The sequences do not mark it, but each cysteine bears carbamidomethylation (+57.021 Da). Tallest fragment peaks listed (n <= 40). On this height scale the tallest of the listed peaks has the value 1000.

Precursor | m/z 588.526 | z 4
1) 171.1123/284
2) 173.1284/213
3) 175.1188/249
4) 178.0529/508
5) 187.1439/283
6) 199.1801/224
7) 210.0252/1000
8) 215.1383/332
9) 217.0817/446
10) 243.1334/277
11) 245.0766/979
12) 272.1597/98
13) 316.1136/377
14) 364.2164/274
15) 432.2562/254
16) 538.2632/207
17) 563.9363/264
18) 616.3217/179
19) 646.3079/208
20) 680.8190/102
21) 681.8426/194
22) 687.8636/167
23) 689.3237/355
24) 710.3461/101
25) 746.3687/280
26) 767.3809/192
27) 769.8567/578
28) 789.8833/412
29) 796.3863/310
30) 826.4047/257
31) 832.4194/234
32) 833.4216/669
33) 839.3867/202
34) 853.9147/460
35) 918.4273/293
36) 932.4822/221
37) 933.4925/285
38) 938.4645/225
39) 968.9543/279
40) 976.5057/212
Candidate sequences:
* DEAVTEQSEMLKAEESRNER	99%
Mods: none
Monoisotopic mass: 2350.0707 Da
Explained intensity: 34%
Bonds covered: 10 of 19
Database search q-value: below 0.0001
Protein's organism: Pseudomonas aeruginosa
Residues whose order the peaks leave open: D1-E2, L11-E19
Fragment matches: 175.1188 is y1, 217.0817 is a2, 245.0766 is b2, 316.1136 is b3, 616.3217 is y10++, 646.3079 is y16+++, 681.8426 is y11++, 746.3687 is y12++, 789.8833 is y13++, 853.9147 is y14++, 918.4273 is y15++, 968.9543 is y16++
Looks chimeric with: GITINTSHVEYDSAVR, 3+, precursor 587.96. Ions: 171.1123 is b2, 272.1597 is b3, 432.2562 is y4, 710.3461 is y6, 839.3867 is y7

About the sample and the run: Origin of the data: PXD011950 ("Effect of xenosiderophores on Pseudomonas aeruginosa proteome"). Derived from Pseudomonas aeruginosa PAO1. The sample: strain: PAO1; material: cell lysate; medium: iron-starvation medium. Enzyme: trypsin. The measurements were made on Q Exactive.